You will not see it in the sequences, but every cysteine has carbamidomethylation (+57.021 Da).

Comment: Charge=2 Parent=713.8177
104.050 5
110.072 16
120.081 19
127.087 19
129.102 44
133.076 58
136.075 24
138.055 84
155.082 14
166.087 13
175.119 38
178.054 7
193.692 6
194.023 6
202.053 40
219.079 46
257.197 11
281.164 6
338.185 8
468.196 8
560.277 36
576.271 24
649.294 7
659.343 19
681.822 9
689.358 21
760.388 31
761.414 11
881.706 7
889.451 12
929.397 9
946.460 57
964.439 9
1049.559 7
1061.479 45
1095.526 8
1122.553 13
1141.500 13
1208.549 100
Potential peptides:
1. AM[+15.9949]FDGEAINASER [99%]
Calculated mass: 1425.6194 Da
Precursor mass error: +1.0 ppm
Intensity explained: 44%
Source protein: Glucose-6-phosphate isomerase (pgi, Q9HV67)
Taxon: Pseudomonas aeruginosa
Measured neutral mass: 1425.621 Da
Annotation: immonium M (104.050) | immonium F (120.081) | b_2-CH4SO (155.082) | y_1 (175.119) | b_2 (219.079) | y_5 (576.271) | y_6 (689.358) | y_7 (760.388) | y_9 (946.460) | y_10 (1061.479) | y_11 (1208.549)

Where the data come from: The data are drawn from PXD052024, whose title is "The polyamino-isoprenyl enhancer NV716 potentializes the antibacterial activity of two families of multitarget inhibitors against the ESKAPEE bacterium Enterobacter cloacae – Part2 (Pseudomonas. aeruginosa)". The sample was prepared from Pseudomonas aeruginosa BWHPSA046. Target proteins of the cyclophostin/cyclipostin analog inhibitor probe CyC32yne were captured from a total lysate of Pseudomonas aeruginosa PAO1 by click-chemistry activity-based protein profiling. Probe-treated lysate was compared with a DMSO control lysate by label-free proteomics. Sample conditions: strain: PAO1; material: total cell lysate; extract: streptavidin enrichment of desthiobiotin-clicked proteins. Proteins were subjected to digestion with trypsin. The instrument used was Q Exactive Plus. Charge deconvolution was applied to those fragments whose charge was readable.